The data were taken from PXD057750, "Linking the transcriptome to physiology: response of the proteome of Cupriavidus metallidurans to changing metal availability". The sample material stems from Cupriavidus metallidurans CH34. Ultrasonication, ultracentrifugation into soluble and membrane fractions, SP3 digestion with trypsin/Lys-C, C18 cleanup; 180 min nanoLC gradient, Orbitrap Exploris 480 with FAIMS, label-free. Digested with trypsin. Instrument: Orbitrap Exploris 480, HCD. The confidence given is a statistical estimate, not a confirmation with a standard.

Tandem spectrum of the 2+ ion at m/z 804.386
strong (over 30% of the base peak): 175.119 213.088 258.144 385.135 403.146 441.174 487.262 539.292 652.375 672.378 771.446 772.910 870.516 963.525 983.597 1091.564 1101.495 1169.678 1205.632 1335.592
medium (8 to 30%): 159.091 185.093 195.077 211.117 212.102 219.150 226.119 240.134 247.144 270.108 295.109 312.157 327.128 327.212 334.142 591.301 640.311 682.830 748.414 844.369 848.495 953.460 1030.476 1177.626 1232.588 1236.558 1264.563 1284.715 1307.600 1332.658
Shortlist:
1. GIRPDIPVDQNPDGD, probability 0.99
PTMs: none | Monoisotopic mass: 1606.7587 Da | Share of listed intensity explained: 35% | Backbone bonds with an ion: 7 of 14 | From protein: C-terminal processing peptidase (ctpA, Q1LRU0) | Residues: 374-388 | Organism: Cupriavidus metallidurans | Precursor neutral mass: 1606.757 Da | Termini: one end was not made by the enzyme
Ions assigned:
| m/z | ion |
|---|---|
| 270.11 | internal PDG |
| 312.16 | internal PVD |
| 327.13 | internal NPD |
| 327.21 | b3+ |
| 385.14 | y4-H2O+ |
| 403.15 | y4+ |
| 539.29 | b5+ |
| 652.38 | b6+ |
| 848.50 | b8+ |
| 963.53 | b9+ |
| 1091.56 | b10+ |
| 1177.63 | a11+ |
| 1205.63 | b11+ |